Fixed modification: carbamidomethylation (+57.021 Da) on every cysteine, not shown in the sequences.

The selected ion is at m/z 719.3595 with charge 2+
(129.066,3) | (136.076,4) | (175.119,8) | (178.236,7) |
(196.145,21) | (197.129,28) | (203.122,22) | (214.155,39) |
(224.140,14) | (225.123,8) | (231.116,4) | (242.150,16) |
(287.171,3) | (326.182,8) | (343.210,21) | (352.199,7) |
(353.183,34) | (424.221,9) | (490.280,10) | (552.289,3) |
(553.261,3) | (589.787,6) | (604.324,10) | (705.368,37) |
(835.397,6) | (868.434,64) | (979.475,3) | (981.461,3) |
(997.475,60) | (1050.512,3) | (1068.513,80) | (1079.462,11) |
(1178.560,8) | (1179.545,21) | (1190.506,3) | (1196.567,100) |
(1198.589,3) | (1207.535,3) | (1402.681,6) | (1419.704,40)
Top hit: QIQAEYTNFPAR - 99%
PTMs: none
Calculated monoisotopic mass: 1436.7048 Da
Mass error: -0.3 ppm
Bonds covered: 9 of 11
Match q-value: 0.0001
From protein: Thymidylate kinase (LOC113492125, A0A7E5VAC6)
Residues: 32-43
Observed mass: 1436.704 Da
Order not fixed by the main ion series: Q1-I2, P10-A11
Matched peaks:
(129.066,3) ? | (136.076,4) Y immonium | (175.119,8) y1 | (178.236,7) ? |
(196.145,21) ? | (197.129,28) ? | (203.122,22) ? | (214.155,39) a2 |
(224.140,14) b2-H2O | (225.123,8) b2-NH3 | (231.116,4) ? | (242.150,16) b2 |
(287.171,3) ? | (326.182,8) y3-NH3 | (343.210,21) y3 | (352.199,7) b3-H2O |
(353.183,34) ? | (424.221,9) b4-NH3 | (490.280,10) y4 | (552.289,3) ? |
(553.261,3) b5-NH3 | (589.787,6) y10-H2O++ | (604.324,10) y5 | (705.368,37) y6 |
(835.397,6) ? | (868.434,64) y7 | (979.475,3) y8-H2O | (981.461,3) ? |
(997.475,60) y8 | (1050.512,3) y9-H2O | (1068.513,80) y9 | (1079.462,11) ? |
(1178.560,8) y10-H2O | (1179.545,21) y10-NH3 | (1190.506,3) ? | (1196.567,100) y10 |
(1198.589,3) ? | (1207.535,3) ? | (1402.681,6) ? | (1419.704,40) ?

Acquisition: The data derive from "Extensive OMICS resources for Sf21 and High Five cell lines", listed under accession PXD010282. Species listed for the study: Spodoptera frugiperda and Trichoplusia ni. Recorded for this sample: strain: High Five; material: cells; extract: tryptic peptides, high pH reversed-phase prefractionated; method: MaxQuant Andromeda peak list, HCD FTMS. Digestion: trypsin. Fragments with a clear isotope pattern were recalculated as singly charged ions.